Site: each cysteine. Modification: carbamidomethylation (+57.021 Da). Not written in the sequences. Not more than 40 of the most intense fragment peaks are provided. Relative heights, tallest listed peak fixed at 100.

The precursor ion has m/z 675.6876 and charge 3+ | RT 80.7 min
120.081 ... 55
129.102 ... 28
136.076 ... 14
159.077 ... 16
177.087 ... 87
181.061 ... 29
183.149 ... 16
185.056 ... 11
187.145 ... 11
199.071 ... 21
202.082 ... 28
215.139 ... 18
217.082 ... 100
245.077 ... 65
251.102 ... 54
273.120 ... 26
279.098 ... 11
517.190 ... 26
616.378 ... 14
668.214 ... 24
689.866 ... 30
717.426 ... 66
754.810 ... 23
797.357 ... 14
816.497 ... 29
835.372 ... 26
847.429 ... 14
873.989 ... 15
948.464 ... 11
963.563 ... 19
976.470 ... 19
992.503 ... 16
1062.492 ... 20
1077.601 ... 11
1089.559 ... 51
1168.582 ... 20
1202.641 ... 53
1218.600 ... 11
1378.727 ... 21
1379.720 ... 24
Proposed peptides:
  DYANRTNINFVTQRVLT | confident
Elemental formula: C88H141N27O28 | Error: -1.5 ppm | Matched intensity: 33% | Backbone bonds with an ion: 8 of 16 | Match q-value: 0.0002 | Observed mass: 2024.041 Da | Order taken from the database: D1-Y2, A3-N7, Q13-R14, V15-T17
Fragment ions: immonium F (120.081), immonium Y (136.076), y2-H2O (215.139), a2 (251.102), b2 (279.098), y5 (616.378), y6 (717.426), y7 (816.497), b7 (835.372), b14 2+ (847.429), y15 2+ (873.989), b8 (948.464), y8 (963.563), b9 (1062.492), y9 (1077.601)

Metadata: Digestion: Asp-N. Spectra were acquired by HCD fragmentation; the instrument was Orbitrap Exploris 480.